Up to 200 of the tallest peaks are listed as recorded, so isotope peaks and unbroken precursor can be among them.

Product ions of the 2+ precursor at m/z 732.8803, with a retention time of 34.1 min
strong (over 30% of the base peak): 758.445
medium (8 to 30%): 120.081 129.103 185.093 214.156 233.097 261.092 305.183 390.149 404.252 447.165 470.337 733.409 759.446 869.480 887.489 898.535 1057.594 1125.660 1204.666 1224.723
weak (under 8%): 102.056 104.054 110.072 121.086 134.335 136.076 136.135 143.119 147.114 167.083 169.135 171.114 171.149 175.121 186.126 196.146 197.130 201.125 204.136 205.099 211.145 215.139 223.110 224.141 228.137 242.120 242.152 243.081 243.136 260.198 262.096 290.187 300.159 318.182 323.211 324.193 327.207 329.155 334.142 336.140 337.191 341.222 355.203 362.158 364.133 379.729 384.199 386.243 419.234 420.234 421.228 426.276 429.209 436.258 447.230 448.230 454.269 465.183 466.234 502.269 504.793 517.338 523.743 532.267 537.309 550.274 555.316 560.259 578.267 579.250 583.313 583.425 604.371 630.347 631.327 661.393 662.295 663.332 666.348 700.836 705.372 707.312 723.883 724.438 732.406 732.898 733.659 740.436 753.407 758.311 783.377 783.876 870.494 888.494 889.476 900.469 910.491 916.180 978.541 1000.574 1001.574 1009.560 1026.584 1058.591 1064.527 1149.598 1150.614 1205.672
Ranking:
* EMFGLEPGSIVTGK (99%)
PTMs: none | Formula: C65H105N15O21S | Calculated monoisotopic mass: 1463.7330 Da | Precursor error: +8.9 ppm | Intensity explained: 62% | Bonds covered: 12 of 13 | Source protein: NAD(P)-dependent iron-only hydrogenase catalytic subunit (SAMN02745219_01250, A0A1M6EME0) | Protein positions: 240-253 | Observed mass: 1463.746 Da | Order not fixed by the main ion series: E1-M2
Assignments: a(1) (102.056) | imm M (104.054) | imm F (120.081) | imm F 13C (121.086) | y(1)-H2O (129.103) | int(GL-CO) (143.119) | y(1) (147.114) | int(GL) (171.114) | y(2)-H2O (186.126) | int(SI) (201.125) | y(2) (204.136) | int(FG) (205.099) | int(LE-CO) (215.139) | a(2) (233.097) | b(2)-H2O (243.081) | int(LE) (243.136) | b(2) (261.092) | b(2) 13C (262.096) | int(GLE) (300.159) | y(3) (305.183) | int(FGL) (318.182) | int(MFG) (336.140) | int(PGSI) (355.203) | y(8)^2 (379.729) | y(4)-H2O (386.243) | b(3)-H2O (390.149) | y(4) (404.252) | int(FGLE) (447.230) | int(FGLE) 13C (448.230) | int(PGSIV) (454.269) | b(4) (465.183) | y(5) (517.338) | a(5) (550.274) | int(PGSIVT) (555.316) | b(5)-H2O (560.259) | b(5) (578.267) | y(6) (604.371) | y(7) (661.393) | b(6) (707.312) | y(8)-H2O (740.436) | y(8) (758.445) | y(8) 13C (759.446) | y(9)-H2O (869.480) | y(9) (887.489) | y(9) 13C (888.494) | y(10) (1000.574) | y(10) 13C (1001.574) | y(11) (1057.594) | y(11) 13C (1058.591) | y(12) (1204.666) | y(12) 13C (1205.672)

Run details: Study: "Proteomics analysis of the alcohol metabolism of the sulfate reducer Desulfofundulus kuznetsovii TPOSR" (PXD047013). Biological source: Desulfofundulus sp. TPOSR. Experimental condition: strain: TPOSR (DSM 110707); genome: GCF_011393055.1; material: cells; treatment: methanol (20 mM) as electron donor; time: mid-exponential phase. Protease: trypsin. MS instrument: Orbitrap Exploris 480 | fragmentation: HCD.